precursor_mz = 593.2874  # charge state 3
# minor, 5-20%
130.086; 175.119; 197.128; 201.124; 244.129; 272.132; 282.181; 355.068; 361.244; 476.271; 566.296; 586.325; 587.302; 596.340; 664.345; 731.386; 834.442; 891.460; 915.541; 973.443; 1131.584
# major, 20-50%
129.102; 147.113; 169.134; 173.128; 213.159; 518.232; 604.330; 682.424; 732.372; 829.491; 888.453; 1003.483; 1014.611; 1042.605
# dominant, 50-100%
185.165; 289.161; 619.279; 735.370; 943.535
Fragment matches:
- y1 +K, 147.113
- y3 +TI, 361.244
- y4 +D, 476.271
- y5 +Q, 604.330
- y6 +M, 735.370
- y7 +V, 834.442
- y8 +G, 891.460
- b2 +IV, 213.159
- y1-H2O, 129.102
- y1-NH3, 130.086
- y5-H2O, 586.325
- y5-NH3, 587.302
- b3-H2O, 282.181
- a2, 185.165
Best hit: IVSIEDDN[Deamidated]GVMQDTIK
Match confidence: 85%
Modified residues: deamidation on N8; Matched intensity: 38%; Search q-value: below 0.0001; Protein match: Nicotinate phosphoribosyltransferase (IGS65_005590, A0AAX1K0Z5); Protein positions: 330-345; Stretches of unproven order: I1-V2, S3-N8, T14-I15

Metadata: Taxon: Streptococcus mutans serotype C. Experimental condition: material: cytoplasmic membrane; medium: Terleckyj defined medium; genotype: wild type. Proteins were proteolysed with trypsin. Instrument used: Q Exactive HF.